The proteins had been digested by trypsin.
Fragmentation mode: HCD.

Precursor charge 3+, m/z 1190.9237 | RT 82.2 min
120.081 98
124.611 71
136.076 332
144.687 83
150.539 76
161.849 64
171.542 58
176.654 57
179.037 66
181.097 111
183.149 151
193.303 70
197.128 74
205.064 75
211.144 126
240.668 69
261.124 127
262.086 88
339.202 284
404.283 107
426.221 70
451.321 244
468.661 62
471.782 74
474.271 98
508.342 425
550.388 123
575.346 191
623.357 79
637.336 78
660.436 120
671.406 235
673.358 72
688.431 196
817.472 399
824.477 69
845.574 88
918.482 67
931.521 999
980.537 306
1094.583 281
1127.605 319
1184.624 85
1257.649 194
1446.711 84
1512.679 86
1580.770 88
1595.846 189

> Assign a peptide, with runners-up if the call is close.
[TMTpro]-VGNIEYFGM[Oxidation]GGYYGFPLQYYPYYGK[TMTpro], probability 0.95

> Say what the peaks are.
931.521 (y5) | 508.342 (y2) | 817.472 (b5) | 136.076 (imm(Y)) | 1127.605 (b7) | 980.537 (b6) | 339.202 (internal-PLQ) | 1094.583 (y6) | 451.321 (y1) | 671.406 (y3) | 688.431 (b4) | 1257.649 (y7) | 575.346 (b3) | 1595.846 (y10) | 183.149 (internal-PL-CO) | 261.124 (internal-YP) | 211.144 (internal-PL) | 660.436 (a4) | 404.283 (b1) | 120.081 (imm(F)) | 262.086 (internal-GM[Oxidation]G) | 1184.624 (b8) | 205.064 (internal-GM[Oxidation])

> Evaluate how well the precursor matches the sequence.
From the calculated m/z, 1190.9240, an error of -0.3 ppm follows.

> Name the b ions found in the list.
b1, b3, b4, b5, b6, b7 and b8.

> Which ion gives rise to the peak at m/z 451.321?
m/z 451.321 is assigned as y1, that is, the last residue (K), charge 1+.